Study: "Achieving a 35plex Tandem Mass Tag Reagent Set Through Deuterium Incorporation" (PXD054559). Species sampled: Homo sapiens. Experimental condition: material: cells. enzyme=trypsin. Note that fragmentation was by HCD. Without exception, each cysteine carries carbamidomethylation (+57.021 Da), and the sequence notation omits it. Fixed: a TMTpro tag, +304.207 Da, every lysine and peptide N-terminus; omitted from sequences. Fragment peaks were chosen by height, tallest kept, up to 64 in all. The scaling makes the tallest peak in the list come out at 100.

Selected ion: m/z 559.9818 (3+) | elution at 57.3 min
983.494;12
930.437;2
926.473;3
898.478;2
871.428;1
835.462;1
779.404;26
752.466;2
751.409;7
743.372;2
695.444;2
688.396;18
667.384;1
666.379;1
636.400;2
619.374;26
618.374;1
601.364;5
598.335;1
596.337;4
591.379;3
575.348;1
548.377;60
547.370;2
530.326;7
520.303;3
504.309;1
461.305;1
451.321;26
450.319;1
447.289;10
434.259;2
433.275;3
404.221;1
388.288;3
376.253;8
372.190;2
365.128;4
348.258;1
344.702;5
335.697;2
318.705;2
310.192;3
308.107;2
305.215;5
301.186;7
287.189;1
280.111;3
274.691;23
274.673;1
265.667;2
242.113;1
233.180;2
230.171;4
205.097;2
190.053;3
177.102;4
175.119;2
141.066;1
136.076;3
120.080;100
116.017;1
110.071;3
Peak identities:
m/z 451.32: y1 +K
m/z 548.38: y2 +P
m/z 274.69: y2++
m/z 695.44: y3 +F
m/z 752.47: y4 +G
m/z 376.25: b1 +A
m/z 447.29: b2 +A
m/z 619.37: b4 +TA
m/z 779.40: b5 +C
m/z 926.47: b6 +F
m/z 983.49: b7 +G
m/z 530.33: b3-H2O
m/z 601.36: b4-H2O
m/z 348.26: a1
m/z 591.38: a4
m/z 751.41: a5
m/z 898.48: a6
m/z 177.10: internal FG-CO
m/z 205.10: internal FG
m/z 280.11: internal CF-CO
m/z 308.11: internal CF
m/z 365.13: internal CFG
m/z 120.08: immonium F
m/z 305.22: whole tag
Leading candidate: AATACFGFPK
Chance of being right: 0.99
Mods: only the fixed ones | Formula: C65[13C]14H122N14[15N]4O19S | Matched intensity: 78% | Bonds covered: 8 of 9 | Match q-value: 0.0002 | From protein: tRNA (adenine(58)-N(1))-methyltransferase non-catalytic subunit TRM6 (TRMT6, Q9UJA5) | Location: 239-248